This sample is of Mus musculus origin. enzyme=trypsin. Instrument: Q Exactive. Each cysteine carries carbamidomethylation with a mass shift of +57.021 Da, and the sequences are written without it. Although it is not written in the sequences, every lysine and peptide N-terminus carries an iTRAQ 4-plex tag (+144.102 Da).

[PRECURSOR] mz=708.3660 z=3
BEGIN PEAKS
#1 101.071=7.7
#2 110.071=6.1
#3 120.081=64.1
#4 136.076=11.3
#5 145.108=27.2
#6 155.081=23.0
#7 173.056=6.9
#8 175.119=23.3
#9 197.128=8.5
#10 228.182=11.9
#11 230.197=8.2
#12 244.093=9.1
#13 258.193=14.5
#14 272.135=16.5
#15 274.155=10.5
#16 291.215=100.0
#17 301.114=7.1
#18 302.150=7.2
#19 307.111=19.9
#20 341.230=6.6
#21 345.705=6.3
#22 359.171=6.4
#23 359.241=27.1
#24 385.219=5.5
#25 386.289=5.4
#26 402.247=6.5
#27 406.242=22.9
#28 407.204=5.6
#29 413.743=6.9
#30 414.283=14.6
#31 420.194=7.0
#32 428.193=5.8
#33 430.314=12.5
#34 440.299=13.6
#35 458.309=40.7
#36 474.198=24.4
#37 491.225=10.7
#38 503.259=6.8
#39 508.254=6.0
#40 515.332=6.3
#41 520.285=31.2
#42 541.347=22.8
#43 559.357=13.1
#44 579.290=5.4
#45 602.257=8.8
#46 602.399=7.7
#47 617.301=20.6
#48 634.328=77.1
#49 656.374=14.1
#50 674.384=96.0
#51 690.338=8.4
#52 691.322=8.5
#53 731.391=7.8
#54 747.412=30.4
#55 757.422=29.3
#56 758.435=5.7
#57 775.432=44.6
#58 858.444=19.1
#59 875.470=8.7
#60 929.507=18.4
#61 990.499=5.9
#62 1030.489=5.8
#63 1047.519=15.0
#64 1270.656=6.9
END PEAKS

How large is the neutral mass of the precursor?
First m/z − 1.00728, then × 3: 2122.076 Da.

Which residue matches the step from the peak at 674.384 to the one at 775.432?
Observed difference: 101.048. Matching residue: threonine (T). Residue mass: 101.048.

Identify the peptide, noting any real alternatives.
LTVTDTPGFGDQINNDK
P(correct): 99%
Next best: none found

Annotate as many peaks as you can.
imm(Q): 101.07
imm(F): 120.08
intact tag: 145.11
PG internal: 155.08
GD internal: 173.06
a1: 230.20
DQ internal: 244.09
b1: 258.19
y1: 291.22
GDQ internal: 301.11
PGF internal: 302.15
b2-H2O: 341.23
PGFG internal: 359.17
b2: 359.24
y2: 406.24
a3: 430.31
b3-H2O: 440.30
b3: 458.31
PGFGD internal: 474.20
y3-NH3: 503.26
y3: 520.29
b4-H2O: 541.35
b4: 559.36
PGFGDQ internal: 602.26
y4-NH3: 617.30
y4: 634.33
b5-H2O: 656.37
b5: 674.38
y5: 747.41
b6-H2O: 757.42
b6: 775.43
y6-NH3: 858.44
y6: 875.47
b8: 929.51
y7: 990.50
y8-NH3: 1030.49
y8: 1047.52

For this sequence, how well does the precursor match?
We calculate m/z 708.3668, so the error is -1.1 ppm.

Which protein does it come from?
Septin-9 (Septin12, A0A2R8VJU7), residues 106 to 122.

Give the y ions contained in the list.
y1, y2, y3, y4, y5, y6, y7 and y8.

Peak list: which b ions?
b1, b2, b3, b4, b5, b6 and b8.